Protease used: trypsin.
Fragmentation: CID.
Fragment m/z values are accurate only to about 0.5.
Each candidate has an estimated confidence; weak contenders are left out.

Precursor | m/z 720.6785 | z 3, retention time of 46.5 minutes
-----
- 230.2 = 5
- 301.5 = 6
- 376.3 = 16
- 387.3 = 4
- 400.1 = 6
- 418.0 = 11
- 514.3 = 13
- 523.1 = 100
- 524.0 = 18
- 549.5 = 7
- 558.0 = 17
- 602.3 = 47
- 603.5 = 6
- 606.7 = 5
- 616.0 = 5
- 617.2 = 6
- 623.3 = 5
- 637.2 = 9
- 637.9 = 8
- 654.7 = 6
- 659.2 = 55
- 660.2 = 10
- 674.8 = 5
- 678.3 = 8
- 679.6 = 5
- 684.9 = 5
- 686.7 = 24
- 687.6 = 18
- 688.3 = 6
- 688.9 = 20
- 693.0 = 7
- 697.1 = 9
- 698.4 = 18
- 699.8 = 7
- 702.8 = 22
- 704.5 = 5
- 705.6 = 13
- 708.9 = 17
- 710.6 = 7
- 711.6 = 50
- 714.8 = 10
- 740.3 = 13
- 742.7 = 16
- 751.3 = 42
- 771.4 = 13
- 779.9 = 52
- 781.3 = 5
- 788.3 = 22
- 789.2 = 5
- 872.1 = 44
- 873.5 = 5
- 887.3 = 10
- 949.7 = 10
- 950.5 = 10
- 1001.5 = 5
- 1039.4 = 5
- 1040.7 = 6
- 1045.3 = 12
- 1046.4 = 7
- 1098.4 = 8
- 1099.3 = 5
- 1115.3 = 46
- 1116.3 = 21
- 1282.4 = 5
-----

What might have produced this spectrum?
1. TC(cam)RPPQFGGNPC(cam)EGPEK(tmt) (confidence 99%)

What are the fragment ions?
301.5 is y3++, 376.3 is y1, 400.1 is b3-H2O, 418.0 is b3, 523.1 is y7++, 558.0 is b10++, 602.3 is y3, 606.7 is b11++, 637.2 is y10++, 659.2 is y4, 660.2 is y4 M+1, 686.7 is b12++, 710.6 is y11++, 714.8 is precursor-H2O+++, 740.3 is b6, 742.7 is b13-NH3++ or b13-H2O++, 751.3 is b13++, 779.9 is b14++, 788.3 is y5, 789.2 is y5 M+1, 872.1 is y14++, 887.3 is b7, 949.7 is y15++, 1001.5 is b9, 1045.3 is y7, 1046.4 is y7 M+1, 1098.4 is b10-NH3, 1099.3 is b10-NH3 M+1, 1115.3 is b10, 1116.3 is b10 M+1

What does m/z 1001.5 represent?
The peak at m/z 1001.5 belongs to b9, i.e. the first 9 residues (TCRPPQFGG), charge 1+.